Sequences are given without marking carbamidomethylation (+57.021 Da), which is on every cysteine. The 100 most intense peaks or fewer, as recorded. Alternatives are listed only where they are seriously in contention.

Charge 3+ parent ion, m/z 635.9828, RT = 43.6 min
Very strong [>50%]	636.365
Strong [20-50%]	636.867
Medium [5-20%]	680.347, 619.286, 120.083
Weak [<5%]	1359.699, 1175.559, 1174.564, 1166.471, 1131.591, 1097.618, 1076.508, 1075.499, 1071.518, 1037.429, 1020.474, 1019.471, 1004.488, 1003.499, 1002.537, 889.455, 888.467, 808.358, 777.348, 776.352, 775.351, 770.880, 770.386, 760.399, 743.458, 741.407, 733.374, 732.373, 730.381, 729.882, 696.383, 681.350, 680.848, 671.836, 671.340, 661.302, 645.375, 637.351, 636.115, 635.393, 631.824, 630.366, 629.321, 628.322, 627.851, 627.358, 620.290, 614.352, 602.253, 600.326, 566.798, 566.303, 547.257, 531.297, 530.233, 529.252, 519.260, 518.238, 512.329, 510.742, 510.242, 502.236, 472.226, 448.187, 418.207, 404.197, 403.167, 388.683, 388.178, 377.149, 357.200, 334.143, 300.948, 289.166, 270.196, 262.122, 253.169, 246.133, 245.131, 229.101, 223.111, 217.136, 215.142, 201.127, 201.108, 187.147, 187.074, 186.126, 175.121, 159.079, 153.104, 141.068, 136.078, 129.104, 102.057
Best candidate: ADFNVPMKDGVITNDNR
P(correct): 99%
Mods: none
Elemental formula: C80H128N24O28S
Error: +11.3 ppm
Backbone bonds with an ion: 15 of 16
Annotation: 175.12 y1+ | 289.17 y2+ | 404.20 y3+ | 518.24 y4+ | 619.29 y5+ | 732.37 y6+ | 888.47 y8+ | 1003.50 y9+ | 1131.59 y10+ | 566.30 y10++ | 631.82 y11++ | 1359.70 y12+ | 680.35 y12++ | 729.88 y13++ | 187.07 b2+ | 334.14 b3+ | 448.19 b4+ | 547.26 b5+ | 775.35 b7+ | 1075.50 b10+ | 1174.56 b11+ | 602.25 y5-NH3+ | 671.34 y12-H2O++ | 530.23 b5-NH3+ | 529.25 b10-H2O++ | 159.08 a2+ | 519.26 a5+ | 187.15 int. IT-CO | 215.14 int. IT | 262.12 int. FN | 357.20 int. PMK | 377.15 int. DFN | 472.23 int. PMKD | 628.32 int. PMKDGV | 120.08 Imm-F | 620.29 y5+ M+1 | 629.32 int. PMKDGV M+1 | 671.84 y12-H2O++ M+1 | 680.85 y12++ M+1 | 681.35 y12++ M+2 | 730.38 y13++ M+1 | 733.37 y6+ M+1 | 776.35 b7+ M+1 | 1076.51 b10+ M+1 | 1175.56 b11+ M+1
Probably co-isolated: DHPESIEGGDELVLNER [z=3] - 418.21 y3+ | 531.30 y4+ | 630.37 y5+ | 808.36 b7+ | 1037.43 b10+ | 1166.47 b11+

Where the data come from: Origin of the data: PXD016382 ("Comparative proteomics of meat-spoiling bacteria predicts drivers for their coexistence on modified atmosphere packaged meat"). The protease used was trypsin. Precursors were fragmented using HCD; instrument: Q Exactive HF-X.